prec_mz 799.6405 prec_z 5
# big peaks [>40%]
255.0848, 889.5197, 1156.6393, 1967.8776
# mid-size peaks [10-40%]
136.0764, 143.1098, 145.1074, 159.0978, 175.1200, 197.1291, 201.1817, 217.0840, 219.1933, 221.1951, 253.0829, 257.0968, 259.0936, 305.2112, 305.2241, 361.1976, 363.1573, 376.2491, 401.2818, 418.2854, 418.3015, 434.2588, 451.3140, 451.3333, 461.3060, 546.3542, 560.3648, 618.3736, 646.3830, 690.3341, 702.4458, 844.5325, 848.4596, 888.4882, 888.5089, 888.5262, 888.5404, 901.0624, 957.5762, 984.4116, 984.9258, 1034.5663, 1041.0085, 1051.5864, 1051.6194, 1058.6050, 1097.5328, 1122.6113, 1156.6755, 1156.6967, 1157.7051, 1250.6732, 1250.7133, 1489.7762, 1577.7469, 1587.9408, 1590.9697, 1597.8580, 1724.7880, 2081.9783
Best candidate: (itraq8)-EALTEMREDESEGADILLVK(itraq8)PGLPYLDIIR
Confidence in the match: 90%
Modifications: an iTRAQ 8-plex tag on the N-terminus and an iTRAQ 8-plex tag on K20
Elemental formula: C163[13C]14H293N43[15N]2O56S
Monoisotopic mass: 3993.1594 Da
Share of listed intensity explained: 30%
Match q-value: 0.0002
Labelled peaks: y1 at 175.1200; y3 at 401.2818; y7 at 889.5197; y10 at 1156.6755; y12 2+ at 844.5325; y13 2+ at 901.0624; b1 at 434.2588; b3 at 618.3736; b5 at 848.4596; b9 2+ at 690.3341; b12 at 1724.7880; b15 at 1967.8776; b17 2+ at 1097.5328; b25 3+ at 1122.6113; b11-H2O at 1577.7469; Y immonium at 136.0764; whole tag at 305.2112

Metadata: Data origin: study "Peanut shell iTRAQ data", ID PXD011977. The sample originates from Arachis hypogaea. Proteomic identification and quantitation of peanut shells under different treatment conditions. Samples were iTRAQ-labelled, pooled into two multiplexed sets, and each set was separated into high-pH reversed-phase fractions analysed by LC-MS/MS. The sample: run type: fraction series; material: shell; extract: high-pH reversed-phase peptide fraction; itraq channels: mixed treatment conditions. Proteolysis was carried out with trypsin. MS/MS acquired on TripleTOF 5600.